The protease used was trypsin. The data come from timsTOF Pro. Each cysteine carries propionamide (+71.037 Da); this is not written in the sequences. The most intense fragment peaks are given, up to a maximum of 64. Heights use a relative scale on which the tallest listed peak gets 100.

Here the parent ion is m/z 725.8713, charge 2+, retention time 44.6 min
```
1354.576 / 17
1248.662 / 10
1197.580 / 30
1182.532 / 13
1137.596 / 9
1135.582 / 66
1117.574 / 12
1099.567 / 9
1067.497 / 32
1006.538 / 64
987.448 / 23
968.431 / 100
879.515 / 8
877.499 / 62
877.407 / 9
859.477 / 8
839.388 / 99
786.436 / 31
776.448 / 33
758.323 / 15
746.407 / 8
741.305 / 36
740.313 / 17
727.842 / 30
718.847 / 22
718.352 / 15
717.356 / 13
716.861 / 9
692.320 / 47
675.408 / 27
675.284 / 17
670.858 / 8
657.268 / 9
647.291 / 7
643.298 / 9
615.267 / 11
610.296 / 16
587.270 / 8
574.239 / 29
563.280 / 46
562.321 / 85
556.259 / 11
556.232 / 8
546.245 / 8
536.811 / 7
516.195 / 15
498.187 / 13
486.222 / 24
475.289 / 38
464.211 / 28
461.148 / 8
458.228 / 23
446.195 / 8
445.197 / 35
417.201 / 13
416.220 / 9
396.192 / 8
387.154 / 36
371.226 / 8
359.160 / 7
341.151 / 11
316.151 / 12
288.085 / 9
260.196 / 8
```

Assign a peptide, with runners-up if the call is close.
SN[Deamidated]IEETTISSQKI (0.95)

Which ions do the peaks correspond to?
y5	562.321
y10	1135.582
y9	1006.538
y8	877.499
y4	475.289
b4	445.197
y7	776.448
b5	574.239
y6	675.408
b6	675.284
b7-H2O	758.323
precursor-NH3++	717.356
a4	417.201
b3	316.151
y10-H2O	1117.574
y11	1248.662
precursor-H2O++	716.861
b6-H2O	657.268
y3-NH3	371.226
a5	546.245
b5-H2O	556.232
y2	260.196
y8-H2O	859.477
a6	647.291

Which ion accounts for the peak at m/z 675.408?
The peak at m/z 675.408 comes from y6, that is, the last 6 residues (ISSQKI), charge 1+.

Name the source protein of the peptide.
Alpha-internexin (INA, Q16352), residues 487 to 499.

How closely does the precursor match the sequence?
The mass error is +5.6 ppm, as the calculated m/z is 725.8672.

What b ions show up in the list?
b3, b4, b5 and b6.